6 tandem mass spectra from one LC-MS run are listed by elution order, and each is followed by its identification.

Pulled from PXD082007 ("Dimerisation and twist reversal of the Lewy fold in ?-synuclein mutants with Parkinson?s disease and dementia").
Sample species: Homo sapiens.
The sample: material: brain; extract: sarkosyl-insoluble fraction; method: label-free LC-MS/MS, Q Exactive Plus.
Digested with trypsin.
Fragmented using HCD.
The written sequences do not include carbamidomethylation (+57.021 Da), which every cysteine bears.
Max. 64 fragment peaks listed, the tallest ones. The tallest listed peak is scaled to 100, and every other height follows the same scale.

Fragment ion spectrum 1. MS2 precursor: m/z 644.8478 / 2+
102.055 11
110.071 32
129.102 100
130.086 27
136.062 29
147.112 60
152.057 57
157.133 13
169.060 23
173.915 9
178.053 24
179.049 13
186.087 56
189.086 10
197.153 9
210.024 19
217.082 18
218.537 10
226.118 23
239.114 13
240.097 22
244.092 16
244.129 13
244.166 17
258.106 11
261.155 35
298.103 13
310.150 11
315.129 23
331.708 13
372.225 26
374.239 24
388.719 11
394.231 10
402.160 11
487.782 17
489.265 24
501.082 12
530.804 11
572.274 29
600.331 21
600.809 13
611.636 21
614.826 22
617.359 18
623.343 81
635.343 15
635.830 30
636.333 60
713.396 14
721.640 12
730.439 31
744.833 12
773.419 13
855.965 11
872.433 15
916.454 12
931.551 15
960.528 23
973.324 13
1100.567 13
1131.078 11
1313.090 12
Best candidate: ANESRLKDINK picked at isotope +1
Certainty: 0.90
Close rivals: none
Formula: C53H94N18O19; Protein: Spectrin alpha chain, non-erythrocytic 1 (SPTAN1, Q13813); Location: 1142-1152; Residues whose order the peaks leave open: A1-N2
Annotated peaks: [(129.102, "y1-H2O"), (147.112, "y1"), (186.087, "b2"), (261.155, "y2"), (730.439, "y6"), (130.086, "y1-NH3"), (489.265, "y4"), (374.239, "y3"), (169.060, "b2-NH3"), (315.129, "b3"), (600.331, "y5-NH3"), (617.359, "y5"), (635.343, "p-H2O^2"), (298.103, "b3-NH3"), (244.129, "y2-NH3"), (102.055, "E immonium"), (402.160, "b4")]

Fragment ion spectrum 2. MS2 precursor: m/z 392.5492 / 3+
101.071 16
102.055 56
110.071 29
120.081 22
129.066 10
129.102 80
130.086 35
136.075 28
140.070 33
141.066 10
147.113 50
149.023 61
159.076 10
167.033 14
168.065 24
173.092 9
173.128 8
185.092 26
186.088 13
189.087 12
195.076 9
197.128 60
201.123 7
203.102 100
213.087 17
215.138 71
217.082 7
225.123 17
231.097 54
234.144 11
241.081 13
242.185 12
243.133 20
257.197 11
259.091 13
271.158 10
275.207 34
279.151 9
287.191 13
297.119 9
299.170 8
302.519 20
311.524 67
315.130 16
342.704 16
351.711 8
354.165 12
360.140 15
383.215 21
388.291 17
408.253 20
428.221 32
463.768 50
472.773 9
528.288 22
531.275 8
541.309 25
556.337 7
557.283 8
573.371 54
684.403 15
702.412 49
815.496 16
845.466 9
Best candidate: TEELEGQIKK picked at isotope +1
Certainty: 0.99
Close rivals: none
Formula: C50H87N13O19; Protein: Early endosome antigen 1 (EEA1, Q15075); Location: 725-734; Residues whose order the peaks leave open: T1-E2, G6-Q7
Annotated peaks: [(203.102, "a2"), (129.102, "y1-H2O"), (102.055, "E immonium"), (231.097, "b2"), (573.371, "y5"), (147.113, "y1"), (463.768, "y8-H2O^2"), (702.412, "y6"), (130.086, "y1-NH3"), (275.207, "y2"), (528.288, "y9-H2O^2"), (408.253, "y7^2"), (388.291, "y3"), (213.087, "b2-H2O"), (101.071, "Q immonium"), (815.496, "y7"), (342.704, "y6-H2O^2"), (315.130, "EGQ internal"), (360.140, "b3"), (684.403, "y6-H2O"), (287.191, "y5^2"), (257.197, "y2-H2O"), (472.773, "y8^2"), (297.119, "EGQ-H2O internal"), (351.711, "y6^2"), (299.170, "GQI internal")]

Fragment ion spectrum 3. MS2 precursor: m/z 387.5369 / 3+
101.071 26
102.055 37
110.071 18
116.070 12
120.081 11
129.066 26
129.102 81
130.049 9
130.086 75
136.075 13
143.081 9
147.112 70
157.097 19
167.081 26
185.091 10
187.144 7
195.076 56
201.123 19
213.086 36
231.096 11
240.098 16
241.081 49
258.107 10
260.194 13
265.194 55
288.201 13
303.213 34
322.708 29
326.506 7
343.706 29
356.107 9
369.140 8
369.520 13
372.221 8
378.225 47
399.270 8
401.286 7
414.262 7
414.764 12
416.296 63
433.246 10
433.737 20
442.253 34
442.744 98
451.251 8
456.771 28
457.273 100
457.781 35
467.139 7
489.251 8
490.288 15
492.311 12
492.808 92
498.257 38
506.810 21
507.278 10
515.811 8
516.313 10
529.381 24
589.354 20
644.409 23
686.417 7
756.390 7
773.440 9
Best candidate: EEQEDLLRK picked at isotope +1
Certainty: 0.99
Close rivals: none
Formula: C48H82N14O19; Protein: Cingulin-like protein 1 (CGNL1, Q0VF96); Location: 747-755; Residues whose order the peaks leave open: none
Annotated peaks: [(442.744, "y7-NH3^2"), (129.102, "y1-H2O"), (130.086, "y1-NH3"), (147.112, "y1"), (416.296, "y3"), (265.194, "y4^2"), (241.081, "b2-H2O"), (378.225, "y6-H2O^2"), (102.055, "a1"), (442.253, "y7-H2O^2"), (303.213, "y2"), (322.708, "y5^2"), (101.071, "Q immonium"), (529.381, "y4"), (644.409, "y5"), (240.098, "EQ-H2O internal"), (231.096, "a2"), (258.107, "EQ internal"), (773.440, "y6"), (399.270, "y3-NH3"), (451.251, "y7^2"), (369.140, "b3-H2O")]

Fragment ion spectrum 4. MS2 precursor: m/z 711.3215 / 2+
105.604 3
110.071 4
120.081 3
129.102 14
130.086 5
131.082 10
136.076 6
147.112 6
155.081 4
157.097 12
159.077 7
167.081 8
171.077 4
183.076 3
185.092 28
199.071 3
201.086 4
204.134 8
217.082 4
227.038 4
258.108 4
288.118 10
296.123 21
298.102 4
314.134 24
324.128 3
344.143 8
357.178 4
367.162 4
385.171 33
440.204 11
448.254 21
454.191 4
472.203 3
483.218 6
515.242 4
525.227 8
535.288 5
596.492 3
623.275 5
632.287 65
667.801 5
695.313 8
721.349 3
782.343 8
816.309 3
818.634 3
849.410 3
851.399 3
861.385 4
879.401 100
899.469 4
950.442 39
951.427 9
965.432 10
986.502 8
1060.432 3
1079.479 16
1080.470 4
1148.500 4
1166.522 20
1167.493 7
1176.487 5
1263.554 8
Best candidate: SAPSEAPSCSPFGK
Certainty: 0.99
Close rivals: none
Formula: C60H92N16O22S; Protein: 55 kDa erythrocyte membrane protein (MPP1, Q00013); Location: 234-247; Termini: one end was not made by the enzyme; Residues whose order the peaks leave open: P11-F12
Annotated peaks: [(879.401, "y8"), (632.287, "y12^2"), (950.442, "y9"), (385.171, "APSE internal"), (185.092, "PS internal"), (314.134, "PSE internal"), (296.123, "PSE-H2O internal"), (448.254, "y4"), (1166.522, "y11"), (1079.479, "y10"), (129.102, "y1-H2O"), (157.097, "PS-CO internal"), (440.204, "y8^2"), (288.118, "SEA internal"), (131.082, "a2"), (695.313, "y6"), (1263.554, "y12"), (167.081, "PS-H2O internal"), (782.343, "y7"), (204.134, "y2"), (525.227, "b6-H2O"), (159.077, "b2"), (147.112, "y1"), (623.275, "y12-H2O^2"), (535.288, "y5"), (667.801, "y13^2"), (130.086, "y1-NH3"), (201.086, "EA internal"), (1148.500, "y11-H2O"), (217.082, "SE internal"), (861.385, "y8-H2O"), (454.191, "b5-H2O"), (120.081, "F immonium"), (183.076, "EA-H2O internal"), (199.071, "SE-H2O internal"), (472.203, "b5")]

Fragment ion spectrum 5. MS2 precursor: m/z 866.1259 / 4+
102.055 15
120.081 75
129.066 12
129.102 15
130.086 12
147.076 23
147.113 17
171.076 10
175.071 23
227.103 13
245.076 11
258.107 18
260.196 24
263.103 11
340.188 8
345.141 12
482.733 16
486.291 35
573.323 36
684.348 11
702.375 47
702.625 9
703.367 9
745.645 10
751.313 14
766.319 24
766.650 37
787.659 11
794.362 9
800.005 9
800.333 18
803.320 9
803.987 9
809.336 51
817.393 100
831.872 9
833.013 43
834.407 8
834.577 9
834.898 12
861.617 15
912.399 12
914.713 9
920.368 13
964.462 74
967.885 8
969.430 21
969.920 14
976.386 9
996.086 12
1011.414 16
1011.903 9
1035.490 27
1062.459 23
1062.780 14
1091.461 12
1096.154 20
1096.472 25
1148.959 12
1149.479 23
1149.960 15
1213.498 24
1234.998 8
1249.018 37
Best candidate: SSTSIDEDAGRRHSWHDEDDEAFDESPELK picked at isotope +1
Certainty: 0.90
Close rivals: none
Formula: C143H210N42O59; Protein: Protein piccolo (PCLO, Q9Y6V0); Location: 1615-1644; Residues whose order the peaks leave open: S4-D17, E18-D19, P27-E28
Annotated peaks: [(817.393, "y7"), (120.081, "F immonium"), (964.462, "y8"), (809.336, "b21^3"), (833.013, "b22^3"), (766.650, "b20^3 13C"), (1249.018, "b22^2"), (573.323, "y5"), (486.291, "y4"), (1035.490, "y9"), (260.196, "y2"), (766.319, "b20^3"), (1213.498, "b21^2"), (147.076, "a2"), (1062.459, "y27^3"), (175.071, "b2"), (969.430, "b17^2"), (258.107, "b3-H2O"), (147.113, "y1"), (482.733, "y8^2"), (129.102, "y1-H2O"), (102.055, "E immonium"), (861.617, "p-NH3^4"), (227.103, "PE internal"), (920.368, "b24^3"), (130.086, "y1-NH3"), (345.141, "b4-H2O"), (1091.461, "b19^2"), (129.066, "AG internal"), (245.076, "DE internal"), (263.103, "FD internal"), (340.188, "PEL internal")]

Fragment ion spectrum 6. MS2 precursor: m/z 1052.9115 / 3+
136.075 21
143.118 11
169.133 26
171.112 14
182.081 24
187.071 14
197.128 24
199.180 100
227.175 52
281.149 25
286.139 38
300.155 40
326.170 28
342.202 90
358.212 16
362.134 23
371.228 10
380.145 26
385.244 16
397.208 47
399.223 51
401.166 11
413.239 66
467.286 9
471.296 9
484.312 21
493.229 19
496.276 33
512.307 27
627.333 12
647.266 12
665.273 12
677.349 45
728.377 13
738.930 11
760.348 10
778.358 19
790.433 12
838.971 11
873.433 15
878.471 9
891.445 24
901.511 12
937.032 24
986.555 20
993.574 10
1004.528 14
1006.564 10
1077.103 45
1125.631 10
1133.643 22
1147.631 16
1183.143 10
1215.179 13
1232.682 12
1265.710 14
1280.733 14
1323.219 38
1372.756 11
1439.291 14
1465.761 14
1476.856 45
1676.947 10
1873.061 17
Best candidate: LLDAVDTYIPVPARDLEKPFLLPVEAVY
Certainty: 0.90
Close rivals: none
Formula: C150H234N32O42; Protein: Elongation factor Tu, mitochondrial (TUFM, P49411); Location: 242-269; Termini: one end was not made by the enzyme; Residues whose order the peaks leave open: P10-K18, P19-L21, P23-A26
Annotated peaks: [(199.180, "a2"), (342.202, "b3"), (413.239, "b4"), (227.175, "b2"), (399.223, "LDAV internal"), (397.208, "PVEA internal"), (677.349, "y6"), (1077.103, "y19^2"), (300.155, "LDA internal"), (286.139, "DAV internal"), (1323.219, "y23^2"), (496.276, "PVEAV internal"), (326.170, "PVE internal"), (512.307, "b5"), (169.133, "PV-CO internal"), (380.145, "DTY internal"), (281.149, "y2"), (197.128, "PV internal"), (182.081, "y1"), (891.445, "b8"), (362.134, "DTY-H2O internal"), (1133.643, "y20^2"), (484.312, "a5"), (136.075, "Y immonium"), (493.229, "DTYI internal"), (1147.631, "y10"), (385.244, "a4"), (358.212, "PFL internal"), (873.433, "b8-H2O"), (171.112, "AV internal"), (187.071, "DA internal"), (1004.528, "b9"), (1265.710, "y22^2"), (728.377, "b7"), (1215.179, "y21^2"), (790.433, "y7"), (627.333, "b6"), (143.118, "AV-CO internal"), (1372.756, "y24^2"), (401.166, "DAVD internal"), (371.228, "LEK internal"), (471.296, "PFLL internal")]